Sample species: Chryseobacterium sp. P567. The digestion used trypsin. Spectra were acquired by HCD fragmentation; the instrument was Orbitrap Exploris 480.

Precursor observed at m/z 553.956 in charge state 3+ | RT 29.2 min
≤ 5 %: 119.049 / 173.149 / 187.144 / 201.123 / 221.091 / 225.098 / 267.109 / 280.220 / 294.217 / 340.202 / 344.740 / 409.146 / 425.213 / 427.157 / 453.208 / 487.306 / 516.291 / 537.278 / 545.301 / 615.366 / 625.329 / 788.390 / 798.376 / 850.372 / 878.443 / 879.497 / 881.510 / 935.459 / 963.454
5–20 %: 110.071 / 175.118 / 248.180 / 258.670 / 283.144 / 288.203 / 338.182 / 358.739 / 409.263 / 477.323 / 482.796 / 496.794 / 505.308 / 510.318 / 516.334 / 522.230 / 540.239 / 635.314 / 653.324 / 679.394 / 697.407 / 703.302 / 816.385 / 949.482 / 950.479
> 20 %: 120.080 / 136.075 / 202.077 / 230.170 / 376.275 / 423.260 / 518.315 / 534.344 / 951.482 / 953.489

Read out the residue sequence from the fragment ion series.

The precursor has m/z 553.956 and charge 3+, which gives a neutral mass of 1658.846 Da.

Reading the y ions from the C-terminus, with water plus a proton (19.018) as the start:
y1 376.275: +357.257 = K(+229.16)
y2 477.323: +101.048 = T
y3 534.344: +57.021 = G
y4 697.407: +163.063 = Y
Gap from the last y ion to MH+: 962.45 = unidentified residues

Here is the b series, read from the N-terminus and starting from a proton (1.007):
b? 453.208: +452.201 = unidentified residues
b? 540.239: +87.031 = S
b? 653.324: +113.085 = L/I
b? 816.385: +163.061 = Y
b? 963.454: +147.069 = F

Reading, N- to C-terminus: {452.201}SLYFYGTK(tmt) (unresolved stretches are given as masses). Mass does not tell L from I, so L stands for either.

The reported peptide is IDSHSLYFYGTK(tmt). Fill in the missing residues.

452.201 = IDSH (calculated 452.202)
Whole peptide: calculated 1658.851 Da, measured 1658.846.

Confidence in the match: confident
Peaks accounted for: 110.071 [H immonium], 120.080 [F immonium], 136.075 [Y immonium], 201.123 [a2], 221.091 [int(YG)], 225.098 [int(SH)], 230.170 [tag ion], 258.670 [y3-H2O^2], 338.182 [int(HSL)], 340.202 [y4-H2O^2], 376.275 [y1], 425.213 [a4], 427.157 [int(DSHS)], 453.208 [b4], 477.323 [y2], 516.334 [y3-H2O], 522.230 [b5-H2O], 534.344 [y3], 540.239 [b5], 625.329 [a6], 635.314 [b6-H2O], 653.324 [b6], 679.394 [y4-H2O], 697.407 [y4], 788.390 [a7], 798.376 [b7-H2O], 816.385 [b7], 935.459 [a8], 963.454 [b8]